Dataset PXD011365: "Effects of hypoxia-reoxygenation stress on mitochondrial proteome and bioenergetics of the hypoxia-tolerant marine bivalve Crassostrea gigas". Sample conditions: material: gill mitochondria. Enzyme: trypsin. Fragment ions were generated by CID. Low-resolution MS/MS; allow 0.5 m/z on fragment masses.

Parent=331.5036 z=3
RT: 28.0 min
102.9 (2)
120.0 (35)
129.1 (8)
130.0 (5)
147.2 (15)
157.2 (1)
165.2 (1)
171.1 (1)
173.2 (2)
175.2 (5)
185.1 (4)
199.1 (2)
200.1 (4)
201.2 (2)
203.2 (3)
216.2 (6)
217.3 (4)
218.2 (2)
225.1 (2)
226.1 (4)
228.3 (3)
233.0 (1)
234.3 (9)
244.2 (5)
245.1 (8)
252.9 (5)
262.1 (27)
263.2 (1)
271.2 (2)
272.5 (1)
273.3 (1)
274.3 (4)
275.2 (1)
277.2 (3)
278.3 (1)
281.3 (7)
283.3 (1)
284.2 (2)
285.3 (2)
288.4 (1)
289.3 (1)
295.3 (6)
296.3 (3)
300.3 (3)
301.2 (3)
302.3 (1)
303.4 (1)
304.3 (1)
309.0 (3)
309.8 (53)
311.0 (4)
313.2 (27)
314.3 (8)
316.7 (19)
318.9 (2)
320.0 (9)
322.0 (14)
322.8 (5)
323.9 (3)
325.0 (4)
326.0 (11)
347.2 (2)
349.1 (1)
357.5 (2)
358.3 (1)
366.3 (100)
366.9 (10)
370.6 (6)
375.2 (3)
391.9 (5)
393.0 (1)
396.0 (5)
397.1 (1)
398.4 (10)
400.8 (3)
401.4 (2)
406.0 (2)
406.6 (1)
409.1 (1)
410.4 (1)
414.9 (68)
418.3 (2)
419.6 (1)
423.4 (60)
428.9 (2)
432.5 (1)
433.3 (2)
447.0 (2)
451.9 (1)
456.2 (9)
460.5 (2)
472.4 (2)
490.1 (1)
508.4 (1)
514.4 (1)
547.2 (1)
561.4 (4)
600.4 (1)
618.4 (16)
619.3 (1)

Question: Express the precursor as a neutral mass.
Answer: (m/z − 1.00728) × 3 = 991.489 Da.

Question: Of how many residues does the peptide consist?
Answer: It has 9 residues.

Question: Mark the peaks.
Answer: 147.2 -> y1 +K | 284.2 -> y2 +H | 561.4 -> y5 +GGY | 281.3 -> y5++ | 618.4 -> y6 +G | 309.8 -> y6++ | 366.3 -> y7++ +I | 423.4 -> y8++ +N | 262.1 -> b2 +FN | 375.2 -> b3 +I | 129.1 -> y1-H2O | 234.3 -> a2 | 245.1 -> b5++ or b2-NH3 | 120.0 -> immonium F | 619.3 -> y6 13C

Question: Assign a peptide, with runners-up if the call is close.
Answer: FNIGGGYHK
P(correct): 99%

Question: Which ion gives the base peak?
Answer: m/z 366.3 is assigned as y7++, that is, the last 7 residues (IGGGYHK), charge 2+.

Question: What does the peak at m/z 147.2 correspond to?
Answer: Peak at m/z 147.2, assigned y1: the last residue (K), charge 1+.

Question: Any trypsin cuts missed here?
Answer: No, none.

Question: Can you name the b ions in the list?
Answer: b2 and b3.